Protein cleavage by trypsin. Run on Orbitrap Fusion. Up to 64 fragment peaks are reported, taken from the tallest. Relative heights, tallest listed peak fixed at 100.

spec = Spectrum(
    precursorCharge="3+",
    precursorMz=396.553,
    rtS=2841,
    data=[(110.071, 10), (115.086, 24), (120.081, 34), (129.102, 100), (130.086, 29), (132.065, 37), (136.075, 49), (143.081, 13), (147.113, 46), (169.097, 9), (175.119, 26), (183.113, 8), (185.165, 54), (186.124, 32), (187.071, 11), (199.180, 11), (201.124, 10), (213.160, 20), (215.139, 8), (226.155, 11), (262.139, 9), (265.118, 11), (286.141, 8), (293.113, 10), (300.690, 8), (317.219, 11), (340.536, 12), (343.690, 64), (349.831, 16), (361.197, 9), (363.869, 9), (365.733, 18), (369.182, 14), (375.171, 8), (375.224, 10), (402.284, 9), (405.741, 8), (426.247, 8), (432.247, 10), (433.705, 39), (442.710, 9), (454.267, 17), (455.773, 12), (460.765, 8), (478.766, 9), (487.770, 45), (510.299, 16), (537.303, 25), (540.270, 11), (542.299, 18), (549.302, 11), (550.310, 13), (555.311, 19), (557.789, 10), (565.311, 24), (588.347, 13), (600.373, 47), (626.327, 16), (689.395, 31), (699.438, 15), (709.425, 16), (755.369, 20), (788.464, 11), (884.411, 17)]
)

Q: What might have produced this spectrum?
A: NVM[Oxidation]QVPKLDK
Certainty: 0.99

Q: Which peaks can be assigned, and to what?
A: 129.10: y1-H2O | 130.09: y1-NH3 | 147.11: y1 | 186.12: a2 | 262.14: y2 | 300.69: y5++ | 375.17: int(VM[Oxidation]Q) | 375.22: y3 | 405.74: y7-NH3++ | 454.27: int(PKLD) | 455.77: y8-CH4SO++ | 478.77: y8-H2O++ | 487.77: y8++ | 537.30: y9++ | 600.37: y5 | 699.44: y6
Another precursor seems to contribute: IVGEVTADKVR, 3+, precursor 396.23. Ions: 175.12: y1 | 213.16: b2 | 402.28: y3 | 588.35: y5 | 689.40: y6 | 788.46: y7